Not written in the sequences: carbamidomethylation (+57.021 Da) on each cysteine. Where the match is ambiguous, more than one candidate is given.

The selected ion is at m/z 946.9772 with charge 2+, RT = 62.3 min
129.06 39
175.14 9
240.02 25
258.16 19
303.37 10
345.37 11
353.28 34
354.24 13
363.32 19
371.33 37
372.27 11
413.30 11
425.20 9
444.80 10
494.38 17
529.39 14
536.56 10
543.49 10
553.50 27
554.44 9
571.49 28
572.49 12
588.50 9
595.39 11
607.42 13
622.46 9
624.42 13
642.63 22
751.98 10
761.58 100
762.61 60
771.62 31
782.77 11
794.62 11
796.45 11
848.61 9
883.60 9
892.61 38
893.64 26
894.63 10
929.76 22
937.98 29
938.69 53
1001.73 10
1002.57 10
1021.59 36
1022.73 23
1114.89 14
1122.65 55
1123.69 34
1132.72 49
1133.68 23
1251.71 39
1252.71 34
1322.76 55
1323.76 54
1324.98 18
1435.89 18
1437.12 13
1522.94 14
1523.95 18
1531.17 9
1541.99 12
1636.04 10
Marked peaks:
175.14  y(1) +R
363.32  y(3) +ST
494.38  y(4) +M
607.42  y(5) +L
761.58  y(7) +PG
892.61  y(8) +M
1021.59  y(9) +E
1122.65  y(10) +T
1251.71  y(11) +E
1322.76  y(12) +A
1435.89  y(13) +I
1522.94  y(14) +S
1636.04  y(15) +I
258.16  b(2) +KE
371.33  b(3) +I
571.49  b(5) +SI
642.63  b(6) +A
771.62  b(7) +E
1001.73  b(9) +TE
1132.72  b(10) +M
345.37  y(3)-H2O
353.28  b(3)-H2O
553.50  b(5)-H2O
624.42  b(6)-H2O
543.49  a(5)
937.98  p-H2O²⁺
372.27  b(3) 13C
572.49  b(5) 13C
762.61  y(7) 13C
893.64  y(8) 13C
1022.73  y(9) 13C
1123.69  y(10) 13C
1133.68  b(10) 13C
1252.71  y(11) 13C
1323.76  y(12) 13C
Best hit: KEISIAETEMPGLMSTR
ID confidence: 0.99
Other candidates: none
Theoretical neutral mass: 1891.9383 Da; Precursor mass error: +0.8 ppm; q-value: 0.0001; Species: Methylorubrum extorquens; Observed mass: 1891.940 Da; Order taken from the database: K1-E2, P11-G12, S15-T16

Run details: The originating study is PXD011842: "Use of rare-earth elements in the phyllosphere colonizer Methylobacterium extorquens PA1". The sample analysed here came from Methylorubrum extorquens PA1. Protein digestion was performed with trypsin. Acquired on Orbitrap Fusion with HCD. Expect fragment mass errors of up to 0.5 m/z.